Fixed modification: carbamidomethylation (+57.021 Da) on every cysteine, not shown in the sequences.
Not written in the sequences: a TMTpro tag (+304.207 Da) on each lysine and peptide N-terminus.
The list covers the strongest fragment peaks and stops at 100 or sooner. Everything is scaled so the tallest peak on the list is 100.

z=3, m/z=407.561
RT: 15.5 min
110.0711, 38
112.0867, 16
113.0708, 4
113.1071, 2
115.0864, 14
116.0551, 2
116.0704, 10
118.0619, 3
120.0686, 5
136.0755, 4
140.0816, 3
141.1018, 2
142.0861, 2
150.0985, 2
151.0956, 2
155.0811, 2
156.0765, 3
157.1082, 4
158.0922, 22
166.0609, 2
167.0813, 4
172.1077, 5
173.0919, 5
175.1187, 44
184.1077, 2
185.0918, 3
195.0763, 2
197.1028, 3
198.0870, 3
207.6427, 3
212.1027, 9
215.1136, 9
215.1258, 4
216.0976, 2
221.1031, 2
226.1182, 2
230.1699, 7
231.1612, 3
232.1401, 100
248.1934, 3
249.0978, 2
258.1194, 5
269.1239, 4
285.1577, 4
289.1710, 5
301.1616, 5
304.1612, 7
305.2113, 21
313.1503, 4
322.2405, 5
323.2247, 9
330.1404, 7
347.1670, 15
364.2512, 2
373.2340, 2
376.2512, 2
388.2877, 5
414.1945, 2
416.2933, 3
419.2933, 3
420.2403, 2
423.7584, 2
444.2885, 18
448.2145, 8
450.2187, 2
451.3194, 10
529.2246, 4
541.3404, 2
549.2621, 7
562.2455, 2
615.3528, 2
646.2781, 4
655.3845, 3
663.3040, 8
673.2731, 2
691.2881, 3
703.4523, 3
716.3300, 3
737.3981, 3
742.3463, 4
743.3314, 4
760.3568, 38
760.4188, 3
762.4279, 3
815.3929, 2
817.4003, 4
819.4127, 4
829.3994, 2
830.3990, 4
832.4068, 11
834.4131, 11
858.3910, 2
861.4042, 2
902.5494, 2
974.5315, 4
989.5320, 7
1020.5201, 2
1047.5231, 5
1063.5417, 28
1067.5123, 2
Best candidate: RPNTTDGR - 99%
Modifications: only the fixed ones | Source protein: DDB1- and CUL4-associated factor 8 (Dcaf8, Q8N7N5) | Position in protein: 5-12 | Residues whose order the peaks leave open: none
Fragment matches: 175.1187 y1, 232.1401 y2, 347.1670 y3, 448.2145 y4, 549.2621 y5, 663.3040 y6, 760.3568 y7, 231.1612 b1²⁺, 989.5320 b6, 157.1082 y1-H2O, 158.0922 y1-NH3, 215.1136 y2-NH3, 330.1404 y3-NH3, 216.0976 y4-NH3²⁺, 646.2781 y6-NH3, 742.3463 y7-H2O, 743.3314 y7-NH3, 541.3404 b2-NH3, 655.3845 b3-NH3, 184.1077 int PN-CO, 212.1027 int PN, 313.1503 int PNT, 414.1945 int PNTT, 529.2246 int PNTTD, 112.0867 imm R-NH3, 305.2113 whole tag

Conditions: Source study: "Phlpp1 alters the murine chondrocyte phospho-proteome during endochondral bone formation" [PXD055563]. Taxonomy: Mus musculus. Digestion: trypsin. Source instrument: Orbitrap Fusion Lumos.